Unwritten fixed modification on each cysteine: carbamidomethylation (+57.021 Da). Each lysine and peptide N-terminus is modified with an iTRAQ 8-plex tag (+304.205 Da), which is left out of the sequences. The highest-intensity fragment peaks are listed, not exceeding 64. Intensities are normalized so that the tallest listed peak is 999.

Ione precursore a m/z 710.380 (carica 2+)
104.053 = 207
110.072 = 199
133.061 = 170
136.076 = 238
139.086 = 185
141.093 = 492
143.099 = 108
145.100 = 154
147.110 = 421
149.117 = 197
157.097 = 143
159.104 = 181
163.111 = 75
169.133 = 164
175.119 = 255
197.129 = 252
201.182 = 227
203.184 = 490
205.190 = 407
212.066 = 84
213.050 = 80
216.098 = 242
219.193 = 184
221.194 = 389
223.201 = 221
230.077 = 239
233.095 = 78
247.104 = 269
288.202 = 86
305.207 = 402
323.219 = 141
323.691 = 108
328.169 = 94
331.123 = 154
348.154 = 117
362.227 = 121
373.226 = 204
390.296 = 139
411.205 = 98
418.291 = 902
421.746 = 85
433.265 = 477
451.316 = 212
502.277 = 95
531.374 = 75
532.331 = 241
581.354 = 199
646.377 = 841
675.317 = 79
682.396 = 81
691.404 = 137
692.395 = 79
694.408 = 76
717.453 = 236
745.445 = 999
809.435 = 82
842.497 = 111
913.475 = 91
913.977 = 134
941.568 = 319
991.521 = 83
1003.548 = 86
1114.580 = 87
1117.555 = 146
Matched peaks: 745.445 [b4], 646.377 [b3], 433.265 [b1], 941.568 [b6], 247.104 [y2], 532.331 [b2], 230.077 [y2-NH3], 717.453 [a4], 104.053 [imm. M], 133.061 [y1], 331.123 [y3-NH3], 348.154 [y3], 842.497 [b5], 328.169 [int(PVM)], 675.317 [y6]
Best candidate: QVNVPVMTNN (99%)
PTMs: only the fixed ones
Calculated monoisotopic mass: 1418.7495 Da
Matched intensity: 33%
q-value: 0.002
Source protein: chymotrypsin (chymotrypsin A, O18487)
Location: 185-194
Taxon: Penaeus vannamei
Specificity: one end was not made by the enzyme
Residues the ladder does not order: none

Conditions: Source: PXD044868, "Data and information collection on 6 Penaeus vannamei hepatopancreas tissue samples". The sample was taken from Penaeus vannamei. Enzyme: trypsin. Instrument = Q Exactive HF.